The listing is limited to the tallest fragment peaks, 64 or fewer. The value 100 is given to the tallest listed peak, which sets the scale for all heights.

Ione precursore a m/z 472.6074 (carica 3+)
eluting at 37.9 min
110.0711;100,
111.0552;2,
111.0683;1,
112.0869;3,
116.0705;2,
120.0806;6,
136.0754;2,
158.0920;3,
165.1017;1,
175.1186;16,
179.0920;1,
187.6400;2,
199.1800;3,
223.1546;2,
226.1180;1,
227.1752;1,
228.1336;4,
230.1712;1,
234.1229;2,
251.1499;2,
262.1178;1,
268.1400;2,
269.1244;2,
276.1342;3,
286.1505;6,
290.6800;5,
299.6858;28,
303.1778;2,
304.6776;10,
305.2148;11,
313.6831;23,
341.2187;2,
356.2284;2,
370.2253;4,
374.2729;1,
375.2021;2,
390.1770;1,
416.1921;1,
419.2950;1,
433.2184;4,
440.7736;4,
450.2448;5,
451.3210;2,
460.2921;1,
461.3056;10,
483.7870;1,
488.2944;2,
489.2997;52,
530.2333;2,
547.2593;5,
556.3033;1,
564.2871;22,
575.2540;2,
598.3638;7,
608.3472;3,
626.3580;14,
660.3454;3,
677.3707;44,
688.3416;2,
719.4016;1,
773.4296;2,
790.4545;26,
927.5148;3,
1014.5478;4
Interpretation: [TMTpro]-PSHLLNFQR
Assignment confidence: confident, 99%
Alternatives: nothing close
Precursor mass error: -0.1 ppm; Matched intensity: 85%; Cleavages seen: 8 of 8; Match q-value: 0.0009; Protein's organism: Homo sapiens; Residues the ladder does not order: none
Peaks accounted for: 110.0711 Imm-H; 112.0869 Imm-R-17; 120.0806 Imm-F; 158.0920 y1-17; 175.1186 y1; 199.1800 internal LL-28; 223.1546 internal HL-28; 227.1752 internal LL; 228.1336 internal LN; 234.1229 internal NF-28; 251.1499 internal HL; 262.1178 internal NF; 276.1342 internal FQ; 286.1505 y2-17; 303.1778 y2; 304.6776 b3-18(2+); 305.2148 whole tag; 313.6831 b3(2+); 341.2187 internal LLN; 370.2253 b4(2+); 374.2729 a1; 375.2021 internal LNF; 390.1770 internal NFQ; 433.2184 y3-17; 450.2448 y3; 461.3056 a2; 483.7870 b6(2+); 489.2997 b2; 547.2593 y4-17; 564.2871 y4; 598.3638 a3; 608.3472 b3-18; 626.3580 b3; 660.3454 y5-17; 677.3707 y5; 773.4296 y6-17; 790.4545 y6; 927.5148 y7; 1014.5478 y8

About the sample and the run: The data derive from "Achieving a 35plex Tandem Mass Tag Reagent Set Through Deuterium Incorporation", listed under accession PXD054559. The material is from Homo sapiens. Digest: trypsin. The technique used to fragment the peptides was HCD.